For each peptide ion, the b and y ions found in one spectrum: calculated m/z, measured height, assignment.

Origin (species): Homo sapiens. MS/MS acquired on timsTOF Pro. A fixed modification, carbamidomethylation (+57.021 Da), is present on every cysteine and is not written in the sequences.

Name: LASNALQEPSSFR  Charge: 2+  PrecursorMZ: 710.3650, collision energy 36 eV
386.203: 85 (b4); 457.241: 77 (b5); 593.304: 100 (y5)
698.383: 63 (b7); 722.347: 78 (y6); 827.426: 84 (b8)
850.405: 56 (y7); 963.489: 59 (y8); 1034.526: 44 (y9)
1148.569: 22 (y10); 1235.601: 20 (y11)

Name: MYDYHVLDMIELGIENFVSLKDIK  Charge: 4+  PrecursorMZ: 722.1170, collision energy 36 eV
355.634: 6 (b5^2); 375.224: 6 (y3); 410.138: 25 (b3)
503.319: 69 (y4); 519.224: 84 (b8^2); 532.311: 60 (y9^2)
573.201: 65 (b4); 584.744: 42 (b9^2); 596.832: 67 (y10^2)
681.885: 59 (y12^2); 703.435: 45 (y6); 705.807: 67 (b11^2)
710.260: 50 (b5); 738.427: 48 (y13^2); 802.503: 65 (y7)
802.948: 100 (y14^2); 809.329: 63 (b6); 922.413: 40 (b7)
949.572: 60 (y8); 1037.440: 79 (b8); 1063.615: 31 (y9)
1168.480: 39 (b9); 1192.657: 25 (y10); 1281.564: 57 (b10)
1410.607: 22 (b11)

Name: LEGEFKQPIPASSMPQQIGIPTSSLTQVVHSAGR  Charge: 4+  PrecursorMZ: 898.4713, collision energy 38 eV
303.178: 49 (y3); 527.268: 34 (y5); 534.301: 72 (y10^2)
576.266: 25 (b5); 704.361: 31 (b6); 720.384: 100 (y14^2)
832.420: 26 (b7); 853.464: 30 (y8); 861.979: 92 (y17^2)
929.473: 26 (b8); 1020.017: 32 (b19^2); 1038.563: 8 (y20^2)
1042.557: 40 (b9); 1154.628: 19 (y11); 1210.647: 28 (b11)
1515.751: 19 (b14)

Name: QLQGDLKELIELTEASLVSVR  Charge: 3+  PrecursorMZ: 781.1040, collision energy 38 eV
242.150: 13 (b2); 361.219: 60 (y3); 460.288: 85 (y4)
481.269: 88 (y9^2); 513.285: 81 (b9^2); 542.257: 45 (b5)
573.372: 26 (y5); 655.341: 20 (b6); 660.404: 56 (y6)
731.441: 45 (y7); 783.436: 12 (b7); 860.484: 100 (y8)
912.479: 51 (b8); 961.531: 44 (y9); 986.552: 32 (y18^2)
1025.563: 28 (b9); 1050.581: 82 (y19^2); 1074.615: 31 (y10)
1107.123: 51 (y20^2); 1203.658: 42 (y11)

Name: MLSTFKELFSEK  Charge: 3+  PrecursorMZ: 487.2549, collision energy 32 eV
312.174: 75 (y5^2); 363.187: 52 (y3); 440.742: 72 (y7^2)
510.256: 84 (y4); 623.340: 100 (y5); 664.858: 96 (y11^2)
752.383: 50 (y6); 880.477: 81 (y7); 1027.546: 10 (y8)

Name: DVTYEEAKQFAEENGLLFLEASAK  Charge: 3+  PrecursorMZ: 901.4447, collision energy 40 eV
305.182: 100 (y3); 316.150: 38 (b3); 376.219: 38 (y4)
505.262: 44 (y5); 618.346: 44 (y6); 646.348: 50 (y12^2)
710.870: 23 (y13^2); 765.414: 99 (y7); 856.376: 41 (b15^2)
878.498: 43 (y8); 912.918: 66 (b16^2); 991.582: 31 (y9)
1048.039: 43 (y19^2); 1064.490: 46 (b9); 1112.560: 36 (y20^2)
1291.689: 42 (y12)

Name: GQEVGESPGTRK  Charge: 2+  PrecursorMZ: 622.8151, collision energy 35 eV
147.113: 8 (y1); 315.130: 79 (b3); 414.198: 46 (b4)
471.220: 100 (b5); 774.410: 64 (y7); 831.432: 100 (y8)

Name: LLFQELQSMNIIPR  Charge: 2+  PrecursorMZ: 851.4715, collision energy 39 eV
272.172: 91 (y2); 374.244: 78 (b3); 385.256: 64 (y3)
502.302: 76 (b4); 612.383: 70 (y5); 631.345: 47 (b5)
743.423: 100 (y6); 744.429: 75 (b6); 830.455: 47 (y7)
958.514: 75 (y8); 959.520: 71 (b8); 1071.598: 22 (y9)
1200.641: 50 (y10); 1328.699: 50 (y11)

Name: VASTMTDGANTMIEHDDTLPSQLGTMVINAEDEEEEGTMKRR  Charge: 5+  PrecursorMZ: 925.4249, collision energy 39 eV
632.801: 100 (y10^2); 690.315: 30 (y11^2); 706.308: 42 (b7)
754.836: 61 (y12^2); 790.354: 96 (y13^2); 847.376: 77 (y14^2)
895.372: 7 (b17^2); 903.918: 64 (y15^2); 945.896: 48 (b18^2)
953.452: 63 (y16^2); 1002.438: 77 (b19^2); 1018.972: 78 (y17^2)
1069.496: 98 (y18^2); 1098.007: 72 (y19^2); 1158.510: 75 (b22^2)
1262.094: 60 (y22^2); 1359.606: 14 (b26^2)

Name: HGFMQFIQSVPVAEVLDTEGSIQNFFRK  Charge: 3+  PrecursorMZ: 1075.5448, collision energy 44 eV
342.156: 99 (b3); 473.197: 40 (b4); 538.753: 100 (b9^2)
601.255: 71 (b5); 721.866: 70 (b13^2); 748.324: 75 (b6)
839.452: 60 (y6); 861.408: 70 (b7); 1175.567: 44 (b10)
1257.620: 45 (b23^2)

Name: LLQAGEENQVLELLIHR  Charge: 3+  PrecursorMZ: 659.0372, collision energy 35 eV
312.178: 96 (y2); 425.262: 90 (y3); 538.346: 62 (y4)
612.335: 50 (b6); 651.430: 59 (y5); 780.473: 48 (y6)
810.939: 100 (y14^2); 893.557: 90 (y7); 983.479: 32 (b9)
992.625: 7 (y8); 1120.684: 28 (y9)

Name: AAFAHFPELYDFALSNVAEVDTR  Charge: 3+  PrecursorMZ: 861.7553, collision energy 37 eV
391.194: 42 (y3); 498.246: 33 (b5); 619.305: 33 (y5)
631.796: 89 (b11^2); 645.314: 45 (b6); 690.342: 13 (y6)
705.330: 100 (b12^2); 740.848: 40 (b13^2); 789.410: 32 (y7)
840.906: 33 (b15^2); 903.453: 35 (y8); 921.449: 13 (y16^2)
947.462: 48 (b17^2); 984.494: 32 (b9); 990.485: 41 (y9)
1103.569: 5 (y10); 1147.557: 11 (b10); 1147.558: 54 (y20^2)
1174.606: 17 (y11); 1480.690: 25 (b13)